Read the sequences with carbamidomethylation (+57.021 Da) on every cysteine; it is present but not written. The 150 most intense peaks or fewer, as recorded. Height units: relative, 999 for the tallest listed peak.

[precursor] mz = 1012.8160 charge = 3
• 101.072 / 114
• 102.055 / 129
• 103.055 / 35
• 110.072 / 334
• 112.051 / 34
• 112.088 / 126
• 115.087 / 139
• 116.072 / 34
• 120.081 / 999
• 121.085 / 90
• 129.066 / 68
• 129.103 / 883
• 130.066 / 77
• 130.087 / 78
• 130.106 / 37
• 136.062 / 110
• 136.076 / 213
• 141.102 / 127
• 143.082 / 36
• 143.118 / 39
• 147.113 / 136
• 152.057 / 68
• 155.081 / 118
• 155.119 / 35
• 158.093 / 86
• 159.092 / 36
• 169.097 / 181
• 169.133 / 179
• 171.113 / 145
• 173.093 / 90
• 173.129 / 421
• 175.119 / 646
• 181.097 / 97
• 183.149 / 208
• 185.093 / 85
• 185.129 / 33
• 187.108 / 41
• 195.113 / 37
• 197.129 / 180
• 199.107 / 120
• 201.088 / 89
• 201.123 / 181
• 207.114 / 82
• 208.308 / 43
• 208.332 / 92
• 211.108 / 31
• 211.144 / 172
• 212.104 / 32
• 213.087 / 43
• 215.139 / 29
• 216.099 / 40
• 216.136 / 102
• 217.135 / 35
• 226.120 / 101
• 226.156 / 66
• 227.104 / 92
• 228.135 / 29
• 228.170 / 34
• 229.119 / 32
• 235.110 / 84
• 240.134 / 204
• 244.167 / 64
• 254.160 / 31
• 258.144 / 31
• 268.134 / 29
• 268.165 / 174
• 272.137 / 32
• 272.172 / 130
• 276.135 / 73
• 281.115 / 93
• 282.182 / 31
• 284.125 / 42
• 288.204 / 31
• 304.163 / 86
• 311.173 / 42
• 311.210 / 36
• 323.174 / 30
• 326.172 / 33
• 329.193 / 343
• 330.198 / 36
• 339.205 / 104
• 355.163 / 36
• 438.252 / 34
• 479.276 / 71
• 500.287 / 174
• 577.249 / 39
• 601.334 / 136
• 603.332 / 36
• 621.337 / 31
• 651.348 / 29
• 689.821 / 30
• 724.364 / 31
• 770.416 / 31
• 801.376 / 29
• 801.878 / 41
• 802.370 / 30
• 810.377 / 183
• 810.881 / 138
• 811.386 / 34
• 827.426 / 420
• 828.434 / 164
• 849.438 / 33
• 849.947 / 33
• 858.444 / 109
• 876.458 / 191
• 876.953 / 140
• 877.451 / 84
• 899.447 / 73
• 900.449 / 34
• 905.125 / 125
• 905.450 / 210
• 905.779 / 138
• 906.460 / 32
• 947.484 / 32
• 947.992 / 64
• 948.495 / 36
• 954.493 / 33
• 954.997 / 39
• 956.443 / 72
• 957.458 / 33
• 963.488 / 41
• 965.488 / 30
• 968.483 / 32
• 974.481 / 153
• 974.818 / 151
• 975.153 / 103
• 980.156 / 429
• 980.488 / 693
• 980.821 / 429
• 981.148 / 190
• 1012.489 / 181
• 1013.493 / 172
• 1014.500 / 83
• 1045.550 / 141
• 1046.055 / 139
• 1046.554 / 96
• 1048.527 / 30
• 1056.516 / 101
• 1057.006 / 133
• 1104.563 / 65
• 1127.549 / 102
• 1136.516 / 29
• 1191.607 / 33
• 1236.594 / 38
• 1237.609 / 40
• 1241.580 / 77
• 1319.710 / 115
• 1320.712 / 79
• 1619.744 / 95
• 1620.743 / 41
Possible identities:
* GVS(+79.97)PRPIEGTGASKPSGHNNGEPETPVER [90%]
Mods: phosphorylation on S3; Molecular formula: C123H199N40O48P; Calculated mass: 3035.4098 Da; Matched intensity: 39%; Bond coverage: 11 of 28; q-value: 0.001; Source protein: Uncharacterized protein (NCU06349, Q7S9V7); Residues: 219-247; Taxon: Neurospora crassa; Order not fixed by the main ion series: G1-R5, P6-K14, P15-S16, N20-E22, P23-E24, P26-V27
Marked peaks: {"175.12": "y1", "304.16": "y2", "500.29": "y4", "601.33": "y5", "827.43": "y7", "1127.55": "y10", "1241.58": "y11", "689.82": "y12 2+", "1619.74": "y15", "810.38": "y15 2+", "577.25": "b5", "801.38": "b16 2+", "158.09": "y1-NH3", "801.88": "y15-NH3 2+", "226.12": "b3-H3PO4", "323.17": "b4-H3PO4", "479.28": "b5-H3PO4", "956.44": "b9-NH3", "1191.61": "b13-H3PO4", "1319.71": "b14-H3PO4", "849.44": "b18-H3PO4 2+", "963.49": "b20-H3PO4 2+", "1056.52": "b22-H3PO4 2+", "129.10": "a2", "980.16": "precursor-H3PO4 3+", "216.10": "GTG internal", "284.13": "GEP internal", "326.17": "PVE internal", "102.06": "imm E", "110.07": "imm H", "112.09": "imm R-NH3", "130.11": "a2 isotope", "810.88": "y15 2+ isotope", "811.39": "y15 2+ 2nd isotope", "828.43": "y7 isotope", "849.95": "b18-H3PO4 2+ isotope", "980.49": "precursor-H3PO4 3+ isotope", "980.82": "precursor-H3PO4 3+ 2nd isotope", "981.15": "precursor-H3PO4 3+ 3rd isotope", "1320.71": "b14-H3PO4 isotope", "1620.74": "y15 isotope"}

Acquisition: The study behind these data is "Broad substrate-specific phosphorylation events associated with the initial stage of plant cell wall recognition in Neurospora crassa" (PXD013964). Species: Neurospora crassa. Peptides were generated by digestion with trypsin. Acquisition was done on Q Exactive.